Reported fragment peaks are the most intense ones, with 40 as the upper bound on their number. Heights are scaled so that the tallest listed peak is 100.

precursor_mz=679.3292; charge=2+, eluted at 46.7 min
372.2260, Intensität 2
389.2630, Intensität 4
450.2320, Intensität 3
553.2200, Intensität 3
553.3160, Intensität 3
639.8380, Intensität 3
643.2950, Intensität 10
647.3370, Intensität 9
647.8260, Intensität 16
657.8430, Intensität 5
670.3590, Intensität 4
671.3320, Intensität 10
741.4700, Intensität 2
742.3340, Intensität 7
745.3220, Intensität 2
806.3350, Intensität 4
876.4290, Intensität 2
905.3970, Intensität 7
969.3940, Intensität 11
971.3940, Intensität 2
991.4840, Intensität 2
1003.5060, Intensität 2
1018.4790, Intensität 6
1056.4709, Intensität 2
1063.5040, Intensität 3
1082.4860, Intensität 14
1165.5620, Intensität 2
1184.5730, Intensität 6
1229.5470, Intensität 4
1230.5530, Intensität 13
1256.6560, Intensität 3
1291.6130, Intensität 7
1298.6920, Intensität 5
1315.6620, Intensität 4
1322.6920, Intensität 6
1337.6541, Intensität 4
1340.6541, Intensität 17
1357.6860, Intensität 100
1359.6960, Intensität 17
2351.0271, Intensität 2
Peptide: KFLYYEM(+15.99)GYK [fairly confident]
Mods: oxidation on M7
Elemental formula: C66H92N12O17S
Calculated monoisotopic mass: 1356.6424 Da
Cleavages seen: 4 of 9
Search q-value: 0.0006
Taxon: Homo sapiens
Order not shown by the fragments: Y5-K10
Fragment annotation:
y6	806.3350
y7	969.3940
y8	1082.4860
y9	1229.5470
y4-64	450.2320
y9-64	1165.5620
b3-17	372.2260

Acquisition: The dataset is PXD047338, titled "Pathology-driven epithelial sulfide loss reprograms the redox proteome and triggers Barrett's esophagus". The biological material was derived from Homo sapiens. Biopsies lysed in HEN buffer with NBF-Cl; persulfidated proteins enriched (dimedone-based switch) or total proteome after methanol/chloroform precipitation; trypsin digestion, HLB desalting; nanoLC C18 gradient, timsTOF Pro 2 PASEF DDA; PEAKS Online. Recorded for this sample: material: esophageal biopsy. The protease used was trypsin. Data were collected on timsTOF Pro 2.